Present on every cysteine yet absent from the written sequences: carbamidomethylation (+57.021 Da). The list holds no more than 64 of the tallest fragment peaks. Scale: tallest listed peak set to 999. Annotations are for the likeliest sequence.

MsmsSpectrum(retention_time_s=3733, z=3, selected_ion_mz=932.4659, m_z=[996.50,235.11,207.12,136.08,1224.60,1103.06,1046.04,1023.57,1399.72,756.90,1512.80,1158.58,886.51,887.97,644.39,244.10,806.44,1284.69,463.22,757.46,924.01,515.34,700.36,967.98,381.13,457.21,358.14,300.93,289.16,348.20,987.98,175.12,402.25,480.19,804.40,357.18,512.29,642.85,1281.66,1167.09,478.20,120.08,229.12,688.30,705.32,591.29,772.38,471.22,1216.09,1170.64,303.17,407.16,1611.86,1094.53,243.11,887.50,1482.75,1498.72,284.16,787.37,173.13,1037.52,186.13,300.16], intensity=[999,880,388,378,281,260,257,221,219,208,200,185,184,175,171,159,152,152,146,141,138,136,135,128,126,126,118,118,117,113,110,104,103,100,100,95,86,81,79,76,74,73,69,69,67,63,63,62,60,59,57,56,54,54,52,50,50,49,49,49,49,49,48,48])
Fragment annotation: y16++ at 996.50 | b2 at 235.11 | a2 at 207.12 | Y immonium at 136.08 | y20++ at 1224.60 | y18++ at 1103.06 | y17++ at 1046.04 | y8 at 1023.57 | y11 at 1399.72 | y12++ at 756.90 | y12 at 1512.80 | y19-NH3++ at 1158.58 | y7 at 886.51 | y14++ at 887.97 | y5 at 644.39 | DQ internal at 244.10 | y13++ at 806.44 | y10 at 1284.69 | b4 at 463.22 | y6 at 757.46 | y4 at 515.34 | y11++ at 700.36 | y15++ at 967.98 | GCY internal at 381.13 | DQNV internal at 457.21 | DQN internal at 358.14 | y2 at 289.16 | b3 at 348.20 | y16-NH3++ at 987.98 | y1 at 175.12 | y3 at 402.25 | b7 at 804.40 | IDQ internal at 357.18 | y8++ at 512.29 | y10++ at 642.85 | y19++ at 1167.09 | F immonium at 120.08 | ID internal at 229.12 | b6-NH3 at 688.30 | b6 at 705.32 | b5 at 591.29 | IDQN internal at 471.22 | y20-NH3++ at 1216.09 | y9 at 1170.64 | y13 at 1611.86 | y18-NH3++ at 1094.53 | QN internal at 243.11 | b7-NH3 at 787.37 | y17-NH3++ at 1037.52 | AID internal at 300.16
Sequence: YAIDQNVGCYVIDNFHEIELLNR
Match probability: 0.99
Other possibilities: none
Chemical formula: C124H187N33O39S
Precursor mass error: +13.4 ppm
Matched intensity: 89%
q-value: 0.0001
Source protein: Diaminopimelate decarboxylase (lysA, A0A1D2KJ48)
Position in protein: 119-141
Precursor neutral mass: 2794.376 Da
Stretches of unproven order: Y1-A2

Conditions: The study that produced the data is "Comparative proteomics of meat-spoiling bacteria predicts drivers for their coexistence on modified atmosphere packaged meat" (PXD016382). Sample conditions: material: bacterial cells; medium: meat simulation medium; time: exponential growth phase. Peptides were generated by digestion with trypsin. Spectra were recorded on Q Exactive HF-X using HCD fragmentation.